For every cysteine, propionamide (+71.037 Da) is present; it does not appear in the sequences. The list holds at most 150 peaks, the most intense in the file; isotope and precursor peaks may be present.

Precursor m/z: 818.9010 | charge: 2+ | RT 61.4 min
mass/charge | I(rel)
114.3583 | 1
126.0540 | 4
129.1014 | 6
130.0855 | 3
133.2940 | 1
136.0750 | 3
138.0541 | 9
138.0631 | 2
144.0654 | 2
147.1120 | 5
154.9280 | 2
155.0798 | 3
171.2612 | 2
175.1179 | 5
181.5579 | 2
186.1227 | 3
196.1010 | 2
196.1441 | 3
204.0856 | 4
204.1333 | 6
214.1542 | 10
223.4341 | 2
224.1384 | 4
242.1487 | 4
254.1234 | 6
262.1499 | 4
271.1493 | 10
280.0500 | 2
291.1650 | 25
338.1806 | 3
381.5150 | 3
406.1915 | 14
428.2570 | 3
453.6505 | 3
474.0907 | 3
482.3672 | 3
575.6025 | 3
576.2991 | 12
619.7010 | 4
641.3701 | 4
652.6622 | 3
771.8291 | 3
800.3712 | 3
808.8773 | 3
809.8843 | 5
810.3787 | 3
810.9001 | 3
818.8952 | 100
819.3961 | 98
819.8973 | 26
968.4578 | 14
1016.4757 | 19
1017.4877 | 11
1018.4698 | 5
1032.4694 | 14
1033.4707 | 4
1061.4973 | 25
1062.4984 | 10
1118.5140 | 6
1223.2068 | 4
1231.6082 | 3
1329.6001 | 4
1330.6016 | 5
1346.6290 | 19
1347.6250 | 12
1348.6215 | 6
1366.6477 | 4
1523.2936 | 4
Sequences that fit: {"NRPTSISW[+3.9949]DGLDSGK": "80%"}
Fragment matches: y1-18 at 129.1014, y1-17 at 130.0855, y1 at 147.1120, y2-18 at 186.1227, y2 at 204.1333, b2-17 at 254.1234, b2 at 271.1493, y3 at 291.1650, y4 at 406.1915, y6 at 576.2991, prec-18^2+ at 809.8843, prec-18^2+ 13C at 810.3787, prec^2+ at 818.8952, prec^2+ 13C at 819.3961, prec^2+ 13C2 at 819.8973, b9 at 1061.4973, b9 13C at 1062.4984, b10 at 1118.5140, b11 at 1231.6082, b12-17 at 1329.6001, b12-17 13C at 1330.6016, b12 at 1346.6290, b12 13C at 1347.6250, b12 13C2 at 1348.6215, y13 at 1366.6477

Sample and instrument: The sample analysed here came from Homo sapiens. Conditions of this sample: material: brain tissue, Brodmann area 39; extract: sarkosyl-insoluble fraction; clinical group: corticobasal degeneration. Enzyme: trypsin. Tandem mass spectra were obtained on Q Exactive HF by means of HCD fragmentation.